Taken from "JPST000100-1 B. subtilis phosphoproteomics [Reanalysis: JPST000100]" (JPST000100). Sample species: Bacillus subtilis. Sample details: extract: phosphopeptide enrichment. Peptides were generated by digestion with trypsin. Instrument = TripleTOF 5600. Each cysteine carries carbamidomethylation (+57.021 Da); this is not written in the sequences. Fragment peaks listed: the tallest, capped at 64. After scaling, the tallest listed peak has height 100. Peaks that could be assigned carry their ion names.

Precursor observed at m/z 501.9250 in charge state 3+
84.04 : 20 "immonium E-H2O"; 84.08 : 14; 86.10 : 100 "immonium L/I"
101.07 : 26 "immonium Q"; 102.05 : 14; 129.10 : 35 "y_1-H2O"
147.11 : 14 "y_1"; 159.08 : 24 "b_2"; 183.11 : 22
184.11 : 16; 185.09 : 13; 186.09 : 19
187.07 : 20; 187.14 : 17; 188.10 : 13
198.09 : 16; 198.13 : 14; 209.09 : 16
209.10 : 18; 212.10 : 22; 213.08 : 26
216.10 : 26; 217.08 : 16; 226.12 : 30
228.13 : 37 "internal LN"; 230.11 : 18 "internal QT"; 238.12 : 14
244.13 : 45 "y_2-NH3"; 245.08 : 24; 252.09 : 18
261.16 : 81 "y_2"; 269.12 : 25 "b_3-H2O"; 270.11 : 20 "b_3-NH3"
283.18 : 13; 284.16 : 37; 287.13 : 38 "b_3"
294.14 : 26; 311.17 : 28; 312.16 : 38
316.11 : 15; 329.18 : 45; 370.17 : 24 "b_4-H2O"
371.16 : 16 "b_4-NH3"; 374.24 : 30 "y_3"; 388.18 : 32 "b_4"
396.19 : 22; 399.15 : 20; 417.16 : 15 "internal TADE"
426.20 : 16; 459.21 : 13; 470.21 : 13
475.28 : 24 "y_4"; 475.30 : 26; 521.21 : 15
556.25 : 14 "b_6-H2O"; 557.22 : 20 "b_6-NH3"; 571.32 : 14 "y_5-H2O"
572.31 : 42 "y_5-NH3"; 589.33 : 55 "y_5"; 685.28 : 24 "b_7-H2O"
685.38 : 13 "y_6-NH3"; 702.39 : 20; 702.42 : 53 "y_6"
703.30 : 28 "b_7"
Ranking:
1. TGQTADEVLNTLNK (very strong, 99%)
PTMs: none; Molecular formula: C62H106N18O25; Theoretical neutral mass: 1502.7577 Da; Share of listed intensity explained: 55%; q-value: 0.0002; Protein: Acetate kinase (ackA, P37877); Location: 255-268; Precursor neutral mass: 1502.753 Da